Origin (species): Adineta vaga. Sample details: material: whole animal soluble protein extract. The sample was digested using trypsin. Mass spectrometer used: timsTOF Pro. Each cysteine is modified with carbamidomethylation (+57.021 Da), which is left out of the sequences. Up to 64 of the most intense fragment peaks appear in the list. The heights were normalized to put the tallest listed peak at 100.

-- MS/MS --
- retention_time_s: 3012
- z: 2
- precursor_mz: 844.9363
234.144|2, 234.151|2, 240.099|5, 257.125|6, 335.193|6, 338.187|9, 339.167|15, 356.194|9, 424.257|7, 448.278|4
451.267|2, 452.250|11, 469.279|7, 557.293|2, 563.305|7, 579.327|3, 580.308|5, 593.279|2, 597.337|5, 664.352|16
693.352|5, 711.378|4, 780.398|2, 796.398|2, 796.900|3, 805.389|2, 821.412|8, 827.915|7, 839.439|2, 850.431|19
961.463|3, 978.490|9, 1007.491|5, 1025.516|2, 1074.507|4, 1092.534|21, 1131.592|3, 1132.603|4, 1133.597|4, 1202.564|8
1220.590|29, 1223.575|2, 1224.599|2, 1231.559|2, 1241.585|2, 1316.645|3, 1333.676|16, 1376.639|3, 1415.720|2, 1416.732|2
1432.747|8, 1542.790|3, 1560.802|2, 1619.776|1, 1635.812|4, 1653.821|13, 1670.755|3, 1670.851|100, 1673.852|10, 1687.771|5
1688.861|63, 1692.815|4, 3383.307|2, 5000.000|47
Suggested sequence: QQVIQNQWTDLTSK
Confidence: high
Modified residues: none | Chemical formula: C73H117N21O25 | Precursor neutral mass: 1687.858 Da
Labelled peaks: 1688.861 is precursor+, 1220.590 is y10+, 1092.534 is y9+, 850.431 is y7+, 664.352 is y6+, 1333.676 is y11+, 339.167 is b3-NH3+, 452.250 is b4-NH3+, 978.490 is y8+, 356.194 is b3+, 1432.747 is y12+, 469.279 is b4+, 563.305 is y5+, 257.125 is b2+, 335.193 is y3+, 240.099 is b2-NH3+, 597.337 is b5+, 580.308 is b5-NH3+, 448.278 is y4+, 711.378 is b6+, 961.463 is y8-NH3+, 579.327 is b5-H2O+, 1542.790 is y13-H2O+, 1316.645 is y11-NH3+, 1416.732 is y12-NH3+ isotope, 234.144 is y2+, 1025.516 is b8+, 1415.720 is y12-NH3+, 451.267 is b4-H2O+, 1241.585 is b10+, 1560.802 is y13+, 1223.575 is b10-H2O+, 839.439 is b7+